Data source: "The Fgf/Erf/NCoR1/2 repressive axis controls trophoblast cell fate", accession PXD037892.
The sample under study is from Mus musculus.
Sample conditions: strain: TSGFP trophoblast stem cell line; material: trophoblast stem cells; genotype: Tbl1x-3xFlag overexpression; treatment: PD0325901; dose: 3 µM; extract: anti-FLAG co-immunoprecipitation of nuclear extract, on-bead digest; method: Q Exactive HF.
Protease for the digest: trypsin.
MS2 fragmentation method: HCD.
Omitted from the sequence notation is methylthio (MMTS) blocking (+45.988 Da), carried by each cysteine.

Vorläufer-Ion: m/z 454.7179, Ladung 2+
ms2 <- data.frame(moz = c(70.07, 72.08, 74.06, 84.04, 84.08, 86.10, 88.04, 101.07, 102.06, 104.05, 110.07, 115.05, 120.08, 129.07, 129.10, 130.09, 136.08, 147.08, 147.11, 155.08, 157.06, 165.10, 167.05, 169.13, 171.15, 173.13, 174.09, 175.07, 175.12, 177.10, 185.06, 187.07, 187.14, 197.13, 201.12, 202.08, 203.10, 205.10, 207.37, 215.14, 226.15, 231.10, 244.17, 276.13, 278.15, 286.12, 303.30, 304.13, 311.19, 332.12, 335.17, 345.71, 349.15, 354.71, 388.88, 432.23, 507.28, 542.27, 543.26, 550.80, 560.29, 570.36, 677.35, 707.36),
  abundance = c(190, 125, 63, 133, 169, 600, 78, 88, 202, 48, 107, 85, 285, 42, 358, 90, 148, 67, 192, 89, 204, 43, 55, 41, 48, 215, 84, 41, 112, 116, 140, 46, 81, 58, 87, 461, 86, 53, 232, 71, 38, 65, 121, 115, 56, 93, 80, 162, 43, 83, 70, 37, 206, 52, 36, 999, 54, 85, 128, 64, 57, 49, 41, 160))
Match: SNFQPGMK
Confidence in the match: very strong
Next best: none close
Precursor mass error: -1.0 ppm | Intensity explained: 49% | Measured neutral mass: 907.421 Da | Order not fixed by the main ion series: S1-N2
Annotated peaks:
147.11: y1+
278.15: y2+
335.17: y3+
432.23: y4+
560.29: y5+
707.36: y6+
202.08: b2+
349.15: b3+
129.10: y1-H2O+
130.09: y1-NH3+
543.26: y5-NH3+
185.06: b2-NH3+
332.12: b3-NH3+
174.09: a2+
286.12: int(PGM)
70.07: immonium P
84.04: immonium Q-NH3
84.08: immonium K-NH3
101.07: immonium Q
104.05: immonium M
120.08: immonium F